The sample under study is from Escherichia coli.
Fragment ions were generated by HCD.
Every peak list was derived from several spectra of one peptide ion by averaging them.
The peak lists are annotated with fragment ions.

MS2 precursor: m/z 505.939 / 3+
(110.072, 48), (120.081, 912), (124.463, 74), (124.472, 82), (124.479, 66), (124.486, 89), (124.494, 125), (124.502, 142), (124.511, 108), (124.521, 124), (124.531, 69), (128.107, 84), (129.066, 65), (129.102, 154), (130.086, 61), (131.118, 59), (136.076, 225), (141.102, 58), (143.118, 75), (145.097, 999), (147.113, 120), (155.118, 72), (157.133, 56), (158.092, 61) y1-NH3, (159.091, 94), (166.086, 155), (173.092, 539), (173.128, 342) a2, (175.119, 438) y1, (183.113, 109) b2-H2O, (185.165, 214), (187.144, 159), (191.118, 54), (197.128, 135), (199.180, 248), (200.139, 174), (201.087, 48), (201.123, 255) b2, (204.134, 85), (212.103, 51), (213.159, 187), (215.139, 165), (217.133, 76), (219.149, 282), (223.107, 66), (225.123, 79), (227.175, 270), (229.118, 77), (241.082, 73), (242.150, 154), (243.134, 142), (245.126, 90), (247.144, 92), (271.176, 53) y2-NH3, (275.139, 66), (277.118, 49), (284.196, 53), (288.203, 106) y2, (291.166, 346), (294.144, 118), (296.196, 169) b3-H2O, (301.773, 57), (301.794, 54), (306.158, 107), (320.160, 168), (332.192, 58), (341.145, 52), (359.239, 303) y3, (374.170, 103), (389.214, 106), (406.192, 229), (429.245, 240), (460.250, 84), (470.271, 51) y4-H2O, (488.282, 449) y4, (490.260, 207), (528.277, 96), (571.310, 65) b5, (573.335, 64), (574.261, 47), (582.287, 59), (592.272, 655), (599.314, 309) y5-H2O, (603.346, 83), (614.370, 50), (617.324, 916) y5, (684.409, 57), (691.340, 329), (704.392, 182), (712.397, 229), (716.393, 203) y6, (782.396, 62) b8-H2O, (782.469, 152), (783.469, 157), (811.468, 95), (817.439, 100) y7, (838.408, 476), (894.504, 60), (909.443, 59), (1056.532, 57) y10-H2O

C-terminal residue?
Arginine [R].

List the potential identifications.
VTLQEGATVEEAIR (very strong, 99%)

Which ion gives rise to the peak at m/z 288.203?
The peak at m/z 288.203 comes from y2, that is, the last 2 residues (IR), charge 1+.

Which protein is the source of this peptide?
UPF0125 protein RatB (ratB, P52119), residues 22 to 35.